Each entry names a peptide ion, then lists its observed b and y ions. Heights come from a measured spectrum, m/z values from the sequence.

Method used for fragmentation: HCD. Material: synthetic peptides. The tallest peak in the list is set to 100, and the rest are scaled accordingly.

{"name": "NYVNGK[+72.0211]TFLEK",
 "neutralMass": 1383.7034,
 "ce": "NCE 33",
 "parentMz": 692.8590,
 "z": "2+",
 "mass": [147.11, 276.16, 278.11, 377.18, 389.24, 536.31, 548.25, 637.36, 837.47, 849.41, 894.49, 1008.54, 1107.60, 1109.56, 1270.67],
 "rel_int": [22, 14, 62, 43, 17, 24, 1, 34, 9, 2, 41, 100, 70, 1, 1],
 "label": ["y1", "y2", "b2", "b3", "y3", "y4", "b5", "y5", "y6", "b7", "y7", "y8", "y9", "b9", "y10"]}

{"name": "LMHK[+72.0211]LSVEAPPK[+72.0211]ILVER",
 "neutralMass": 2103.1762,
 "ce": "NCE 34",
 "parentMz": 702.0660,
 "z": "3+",
 "mass": [175.12, 245.13, 304.16, 348.20, 382.19, 391.72, 403.23, 463.79, 505.77, 512.31, 516.31, 547.83, 582.31, 629.40, 695.39, 782.42, 829.51, 881.49, 926.57, 1010.53, 1023.62, 1081.57, 1094.66, 1223.70],
 "rel_int": [14, 1, 3, 1, 6, 1, 4, 32, 1, 100, 8, 1, 15, 15, 14, 10, 8, 4, 59, 13, 54, 13, 6, 3],
 "label": ["y1", "b2", "y2", "b5²⁺", "b3", "b6²⁺", "y3", "y7²⁺", "b8²⁺", "y8²⁺", "y4", "y9²⁺", "b4", "y5", "b5", "b6", "y6", "b7", "y7", "b8", "y8", "b9", "y9", "y10"]}

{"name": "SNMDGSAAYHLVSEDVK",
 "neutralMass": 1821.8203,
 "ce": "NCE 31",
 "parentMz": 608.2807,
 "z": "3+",
 "mass": [147.11, 202.08, 246.18, 289.15, 361.21, 463.75, 490.25, 577.28, 616.32, 688.35, 745.86, 789.44, 926.49, 1089.56, 1160.59, 1231.63, 1246.55, 1490.71],
 "rel_int": [100, 61, 37, 9, 1, 8, 12, 9, 13, 19, 25, 16, 12, 3, 4, 5, 6, 3],
 "label": ["y1", "b2", "y2", "y5²⁺", "y3", "y8²⁺", "y4", "y5", "y11²⁺", "y13²⁺", "y14²⁺", "y7", "y8", "y9", "y10", "y11", "b12", "y14"]}

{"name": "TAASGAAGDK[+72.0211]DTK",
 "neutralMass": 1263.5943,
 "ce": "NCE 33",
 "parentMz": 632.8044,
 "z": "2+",
 "mass": [147.11, 248.16, 363.19, 459.22, 563.30, 678.33, 735.35],
 "rel_int": [17, 47, 8, 2, 33, 12, 100],
 "label": ["y1", "y2", "y3", "b6", "y4", "y5", "y6"]}